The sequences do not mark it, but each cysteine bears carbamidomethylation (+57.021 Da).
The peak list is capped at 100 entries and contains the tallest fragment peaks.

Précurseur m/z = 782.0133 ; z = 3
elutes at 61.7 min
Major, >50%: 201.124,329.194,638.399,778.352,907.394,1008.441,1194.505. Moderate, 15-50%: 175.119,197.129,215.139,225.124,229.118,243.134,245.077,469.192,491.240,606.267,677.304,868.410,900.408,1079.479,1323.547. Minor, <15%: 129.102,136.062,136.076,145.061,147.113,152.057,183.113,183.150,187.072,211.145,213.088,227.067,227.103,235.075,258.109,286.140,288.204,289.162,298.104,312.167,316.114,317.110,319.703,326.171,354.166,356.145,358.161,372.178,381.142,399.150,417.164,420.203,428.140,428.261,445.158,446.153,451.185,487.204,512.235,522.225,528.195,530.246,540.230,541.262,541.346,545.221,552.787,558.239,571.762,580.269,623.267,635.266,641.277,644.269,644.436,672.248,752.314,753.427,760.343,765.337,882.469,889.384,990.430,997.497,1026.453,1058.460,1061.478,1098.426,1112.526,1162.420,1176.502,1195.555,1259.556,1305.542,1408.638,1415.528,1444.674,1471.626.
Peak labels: y1 (175.119) | y3 (329.194) | y4 (428.261) | y5 (541.346) | y6 (638.399) | y6²⁺ (319.703) | y7 (753.427) | y8 (882.469) | y9 (997.497) | y10 (1112.526) | y11 (1259.556) | y13 (1444.674) | y16²⁺ (900.408) | y20²⁺ (1058.460) | b2 (229.118) | b3 (286.140) | b6 (545.221) | y3-NH3 (312.167) | y11-CH4SO (1195.555) | y14-H2O²⁺ (778.352) | y16-CH4SO²⁺ (868.410) | a2 (201.124) | int GS (145.061) | int PL-CO (183.150) | int EG (187.072) | int VP (197.129) | int PL (211.145) | int DP (213.088) | int DE-H2O (227.067) | int PE (227.103) | int DE (245.077) | int EEG-H2O (298.104) | int EEG (316.114) | int GSGD (317.110) | int DPL (326.171) | int PEE (356.145) | int GDPE (399.150) | int PEEGK (541.262)
Top candidate: VEGSGDPEEGKM[+15.9949]DDEDPLVPGR
Confidence: 0.99
Mods: oxidation on M12
Formula: C95H150N26O41S
Error: +0.3 ppm
Matched intensity: 44%
Backbone bonds with an ion: 14 of 21
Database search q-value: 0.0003
Species: Homo sapiens
Precursor neutral mass: 2343.018 Da
Residues the ladder does not order: V1-E2, S4-D6, P7-E9, G10-K11, P20-G21

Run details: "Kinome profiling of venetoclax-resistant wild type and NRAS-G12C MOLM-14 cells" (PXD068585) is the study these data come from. This one is from Homo sapiens. Experimental condition: strain: MOLM-14; material: cells; genotype: NRAS G12C; extract: multiplexed kinase inhibitor bead enrichment. The protease used was trypsin. Acquired on Q Exactive HF with HCD.